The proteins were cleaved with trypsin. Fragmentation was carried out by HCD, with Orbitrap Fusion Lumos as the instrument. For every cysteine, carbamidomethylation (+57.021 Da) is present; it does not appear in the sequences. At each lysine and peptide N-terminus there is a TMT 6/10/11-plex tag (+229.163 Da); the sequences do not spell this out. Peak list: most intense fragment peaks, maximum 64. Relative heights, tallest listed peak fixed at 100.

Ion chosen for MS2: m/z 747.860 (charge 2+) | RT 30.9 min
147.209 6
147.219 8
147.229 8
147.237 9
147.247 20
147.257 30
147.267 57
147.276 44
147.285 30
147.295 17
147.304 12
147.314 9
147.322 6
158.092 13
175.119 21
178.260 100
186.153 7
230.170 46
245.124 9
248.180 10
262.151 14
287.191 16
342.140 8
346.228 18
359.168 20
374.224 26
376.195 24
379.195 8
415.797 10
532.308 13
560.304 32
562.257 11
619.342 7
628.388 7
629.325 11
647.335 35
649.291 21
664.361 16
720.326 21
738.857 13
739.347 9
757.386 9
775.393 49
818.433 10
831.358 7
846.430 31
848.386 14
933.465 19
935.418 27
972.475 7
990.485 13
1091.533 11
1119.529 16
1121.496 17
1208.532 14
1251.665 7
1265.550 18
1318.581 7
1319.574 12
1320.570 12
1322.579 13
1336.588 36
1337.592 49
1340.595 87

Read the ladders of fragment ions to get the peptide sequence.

For precursor m/z 747.860 and charge 2+: neutral mass 1493.705 Da.

The y-ion series, read from the C-terminus, with a start of 19.018 (water plus a proton):
y1 175.119: +156.101 = R
y2 262.151: +87.032 = S
y3 376.195: +114.044 = N
y? 562.257: +186.062 = possibly W, or A + D, or E + G
y? 649.291: +87.034 = S
y? 720.326: +71.035 = A
y? 848.386: +128.060 = Q
y? 935.418: +87.032 = S
y? 1121.496: +186.078 = W
y? 1208.532: +87.036 = S
Step from the final y ion to the whole peptide (MH+): 286.18 = G with the terminal +229.16

Take a proton (1.007) as the start and read the b series from the N-terminus:
b1 287.191: +286.184 = G with the terminal +229.16
b2 374.224: +87.033 = S
b3 560.304: +186.080 = W
b4 647.335: +87.031 = S
b5 775.393: +128.058 = Q
b6 846.430: +71.037 = A
b7 933.465: +87.035 = S
b8 990.485: +57.020 = G
b9 1119.529: +129.044 = E
MH+ - H2O - last b ion: 357.17 = an unassigned stretch

The sequence assigned to this spectrum is GSWSQASGENSR, and its computed mass is 1493.706 Da.

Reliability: 99%
Peak assignments: 175.119 y1, 262.151 y2, 376.195 y3, 562.257 y5, 649.291 y6, 720.326 y7, 848.386 y8, 935.418 y9, 1121.496 y10, 1208.532 y11, 287.191 b1, 374.224 b2, 560.304 b3, 647.335 b4, 775.393 b5, 846.430 b6, 933.465 b7, 990.485 b8, 1119.529 b9, 158.092 y1-NH3, 245.124 y2-NH3, 359.168 y3-NH3, 831.358 y8-NH3, 629.325 b4-H2O, 757.386 b5-H2O, 972.475 b8-H2O, 346.228 a2, 532.308 a3, 619.342 a4, 818.433 a6, 1091.533 a9, 738.857 precursor-H2O^2, 739.347 precursor-NH3^2, 230.170 cleaved tag